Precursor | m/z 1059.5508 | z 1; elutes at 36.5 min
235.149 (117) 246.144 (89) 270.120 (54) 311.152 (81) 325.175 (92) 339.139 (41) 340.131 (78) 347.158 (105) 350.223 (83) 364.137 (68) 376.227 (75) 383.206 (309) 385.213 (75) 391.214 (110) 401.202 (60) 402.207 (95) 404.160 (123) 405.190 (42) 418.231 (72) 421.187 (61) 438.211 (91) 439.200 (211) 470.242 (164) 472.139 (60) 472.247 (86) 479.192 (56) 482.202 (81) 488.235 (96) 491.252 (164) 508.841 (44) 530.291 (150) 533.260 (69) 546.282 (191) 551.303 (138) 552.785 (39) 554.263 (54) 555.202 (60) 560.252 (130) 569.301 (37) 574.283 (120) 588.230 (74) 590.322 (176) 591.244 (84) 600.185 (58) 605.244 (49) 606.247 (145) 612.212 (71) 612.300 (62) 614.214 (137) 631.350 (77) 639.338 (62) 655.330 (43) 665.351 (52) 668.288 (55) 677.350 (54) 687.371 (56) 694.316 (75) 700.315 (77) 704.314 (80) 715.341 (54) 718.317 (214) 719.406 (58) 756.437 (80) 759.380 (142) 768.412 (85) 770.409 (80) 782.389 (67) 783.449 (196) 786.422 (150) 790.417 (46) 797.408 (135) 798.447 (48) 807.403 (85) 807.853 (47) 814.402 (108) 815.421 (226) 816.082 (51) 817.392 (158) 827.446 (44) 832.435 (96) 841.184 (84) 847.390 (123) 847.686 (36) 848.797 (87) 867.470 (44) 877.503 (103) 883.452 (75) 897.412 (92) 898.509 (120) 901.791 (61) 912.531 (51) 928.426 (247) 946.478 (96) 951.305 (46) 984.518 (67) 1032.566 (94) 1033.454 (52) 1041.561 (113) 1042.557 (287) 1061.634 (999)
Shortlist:
1. VIYDVSHNI: 0.99
PTMs: none
Elemental formula: C48H74N12O15
Error: +3.6 ppm
Matched intensity: 25%
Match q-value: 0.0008
Protein match: RNA-splicing ligase RtcB homolog (RTCB, Q9Y3I0)
Organism: Homo sapiens
Order not shown by the fragments: V1-I2
Fragment assignments:
y2+ +NI	246.144
y3+ +H	383.206
y4+ +S	470.242
y5+ +V	569.301
y7+ +YD	847.390
b3+ +VIY	376.227
b4+ +D	491.252
b5+ +V	590.322
b6+ +S	677.350
b7+ +H	814.402
b8+ +N	928.426
y5-H2O+	551.303
a7+	786.422
parent-H2O+	1041.561
parent-NH3+	1042.557
internal-SHN	339.139
internal-VSHN	438.211
internal-DVSH	439.200

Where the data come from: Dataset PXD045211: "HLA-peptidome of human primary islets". The material is from Homo sapiens. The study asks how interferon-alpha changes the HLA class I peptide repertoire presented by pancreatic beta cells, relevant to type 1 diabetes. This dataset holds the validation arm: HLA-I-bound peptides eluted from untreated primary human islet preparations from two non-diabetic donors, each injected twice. The sample: material: pancreatic islets; clinical group: non-diabetic donor; treatment: none (untreated); extract: HLA class I-bound peptides (W6/32 immunoprecipitation). The peptides were analyzed without enzymatic digestion. Which instrument? timsTOF SCP.